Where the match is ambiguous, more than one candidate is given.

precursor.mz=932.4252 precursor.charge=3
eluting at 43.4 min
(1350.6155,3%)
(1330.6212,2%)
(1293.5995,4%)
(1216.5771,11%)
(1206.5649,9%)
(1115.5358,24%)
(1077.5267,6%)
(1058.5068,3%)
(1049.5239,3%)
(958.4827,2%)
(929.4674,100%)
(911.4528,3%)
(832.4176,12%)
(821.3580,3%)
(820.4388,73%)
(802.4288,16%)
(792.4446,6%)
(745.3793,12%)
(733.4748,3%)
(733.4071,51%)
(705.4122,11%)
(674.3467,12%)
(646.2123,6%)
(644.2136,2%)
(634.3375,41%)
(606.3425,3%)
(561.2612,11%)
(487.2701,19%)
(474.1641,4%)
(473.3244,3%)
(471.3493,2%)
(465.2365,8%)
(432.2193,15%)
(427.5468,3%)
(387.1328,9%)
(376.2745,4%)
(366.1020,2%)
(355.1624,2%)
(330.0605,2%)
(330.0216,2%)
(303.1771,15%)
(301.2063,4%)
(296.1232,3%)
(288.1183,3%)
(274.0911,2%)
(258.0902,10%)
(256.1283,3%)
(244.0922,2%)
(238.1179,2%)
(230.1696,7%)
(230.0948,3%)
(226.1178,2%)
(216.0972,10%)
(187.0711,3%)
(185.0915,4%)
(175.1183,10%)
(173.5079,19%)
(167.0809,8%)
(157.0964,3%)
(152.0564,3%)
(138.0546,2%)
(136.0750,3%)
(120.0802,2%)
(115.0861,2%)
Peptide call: [TMT6plex]-AGEFVSPC[Carbamidomethyl]ESGDNTGEPSALEEQR
Confidence: very strong, 99%
Molecular formula: C112[13C]4H180N31[15N]O46S
Calculated monoisotopic mass: 2794.2555 Da
Precursor mass error: -0.6 ppm
Matched intensity: 89%
Backbone bonds with an ion: 21 of 23
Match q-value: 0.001
Organism: Homo sapiens
Order not shown by the fragments: G2-E3, P7-C8
Annotation: 120.0802 = imm(F); 157.0964 = int. SP-CO; 167.0809 = int. SP-H2O; 175.1183 = y1; 185.0915 = int. SP; 187.0711 = int. GE; 216.0972 = int. NT; 230.0948 = int. PC[Carbamidomethyl]-CO; 230.1696 = tag ion; 238.1179 = int. PSA-H2O; 256.1283 = int. PSA; 258.0902 = int. PC[Carbamidomethyl]; 288.1183 = int. TGE; 301.2063 = b1; 303.1771 = y2; 387.1328 = int. PC[Carbamidomethyl]E; 432.2193 = y3; 465.2365 = y8^2+; 474.1641 = int. SPC[Carbamidomethyl]E; 487.2701 = b3; 561.2612 = y4; 606.3425 = a4; 634.3375 = b4; 646.2123 = int. PC[Carbamidomethyl]ESGD; 674.3467 = y5; 705.4122 = a5; 733.4071 = b5; 745.3793 = y6; 792.4446 = a6; 802.4288 = b6-H2O; 820.4388 = b6; 832.4176 = y7; 911.4528 = y8-H2O; 929.4674 = y8; 1049.5239 = a8; 1058.5068 = y9; 1077.5267 = b8; 1115.5358 = y10; 1206.5649 = b9; 1216.5771 = y11; 1293.5995 = b10; 1330.6212 = y12; 1350.6155 = b11

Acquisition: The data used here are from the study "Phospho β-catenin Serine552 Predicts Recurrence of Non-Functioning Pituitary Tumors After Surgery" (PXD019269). Source organism: Homo sapiens. Conditions of this sample: material: pituitary tumour tissue; clinical group: non-functioning pituitary tumour; extract: TiO2 phosphopeptide enrichment; tmt channels: non-invasive/non-recurrent (126), invasive (127, 129), recurrent (130); fraction: bRPLC fraction 7. Enzyme: trypsin. Spectra were acquired by HCD fragmentation; the instrument was LTQ Orbitrap.